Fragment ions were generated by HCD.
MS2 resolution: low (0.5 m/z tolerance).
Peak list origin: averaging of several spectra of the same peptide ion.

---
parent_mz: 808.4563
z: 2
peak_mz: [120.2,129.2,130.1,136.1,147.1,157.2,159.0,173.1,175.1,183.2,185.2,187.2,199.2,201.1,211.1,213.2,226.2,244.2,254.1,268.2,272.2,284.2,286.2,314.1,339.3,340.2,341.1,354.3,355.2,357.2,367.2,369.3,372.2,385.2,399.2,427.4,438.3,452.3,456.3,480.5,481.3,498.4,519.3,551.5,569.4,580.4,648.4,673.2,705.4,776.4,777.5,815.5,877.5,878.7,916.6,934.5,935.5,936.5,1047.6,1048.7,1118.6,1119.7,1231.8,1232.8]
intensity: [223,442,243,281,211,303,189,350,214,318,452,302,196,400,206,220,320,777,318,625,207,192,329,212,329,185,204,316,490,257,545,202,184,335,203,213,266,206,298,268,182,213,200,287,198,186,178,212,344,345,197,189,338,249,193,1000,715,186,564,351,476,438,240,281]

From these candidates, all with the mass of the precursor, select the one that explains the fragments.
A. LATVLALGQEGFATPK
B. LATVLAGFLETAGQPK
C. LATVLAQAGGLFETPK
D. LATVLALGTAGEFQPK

Option D.

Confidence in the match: 0.99
Explained peaks: 120.2 -> F immonium; 129.2 -> y1-H2O; 147.1 -> y1; 157.2 -> a2; 185.2 -> b2; 226.2 -> y2-H2O; 244.2 -> y2; 268.2 -> b3-H2O; 286.2 -> b3; 354.3 -> y3-H2O; 357.2 -> a4; 367.2 -> b4-H2O; 372.2 -> y3; 385.2 -> b4; 480.5 -> b5-H2O; 498.4 -> b5; 519.3 -> y4; 551.5 -> b6-H2O; 569.4 -> b6; 648.4 -> y5; 705.4 -> y6; 776.4 -> y7; 777.5 -> y7 M+1; 877.5 -> y8; 916.6 -> y9-H2O; 934.5 -> y9; 935.5 -> y9 M+1; 1047.6 -> y10; 1048.7 -> y10 M+1; 1118.6 -> y11; 1231.8 -> y12